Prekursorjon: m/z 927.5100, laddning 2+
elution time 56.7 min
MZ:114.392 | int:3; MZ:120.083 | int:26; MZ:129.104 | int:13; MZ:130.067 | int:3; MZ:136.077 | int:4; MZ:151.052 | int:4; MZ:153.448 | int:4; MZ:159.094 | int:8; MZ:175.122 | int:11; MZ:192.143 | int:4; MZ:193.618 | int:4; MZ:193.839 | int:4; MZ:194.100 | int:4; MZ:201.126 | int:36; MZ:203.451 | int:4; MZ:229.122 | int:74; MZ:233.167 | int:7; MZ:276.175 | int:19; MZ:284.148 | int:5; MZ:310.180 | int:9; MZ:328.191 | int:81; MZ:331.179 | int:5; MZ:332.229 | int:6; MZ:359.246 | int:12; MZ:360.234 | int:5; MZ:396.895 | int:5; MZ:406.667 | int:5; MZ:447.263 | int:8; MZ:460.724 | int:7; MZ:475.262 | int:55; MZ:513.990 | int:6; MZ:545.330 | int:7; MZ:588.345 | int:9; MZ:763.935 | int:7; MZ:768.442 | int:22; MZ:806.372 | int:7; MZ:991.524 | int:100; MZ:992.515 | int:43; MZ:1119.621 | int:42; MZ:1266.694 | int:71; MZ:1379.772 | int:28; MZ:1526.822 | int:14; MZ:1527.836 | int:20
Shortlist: {"DLVFIFKGNQFWAIR": "90%"}
PTMs: none
Calculated monoisotopic mass: 1852.9988 Da
Explained intensity: 74%
Backbone bonds with an ion: 9 of 14
Source protein: Stromelysin-1 (MMP3, P08254)
Location: 350-364
Organism: Homo sapiens
Neutral mass: 1853.005 Da
Order taken from the database: D1-L2, G8-F11, A13-I14
Fragment assignments: 120.083 [imm(F)], 159.094 [imm(W)], 175.122 [y_1+], 201.126 [a_2+], 229.122 [b_2+], 276.175 [internal FK], 310.180 [b_3-H2O+], 328.191 [b_3+], 359.246 [y_3+], 360.234 [internal LVF], 475.262 [b_4+], 545.330 [y_4+], 588.345 [b_5+], 763.935 [y_12++], 991.524 [y_8+], 1119.621 [y_9+], 1266.694 [y_10+], 1379.772 [y_11+]

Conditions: The sample analysed here came from Homo sapiens. The proteins were cleaved with trypsin. Fragmentation was done with HCD.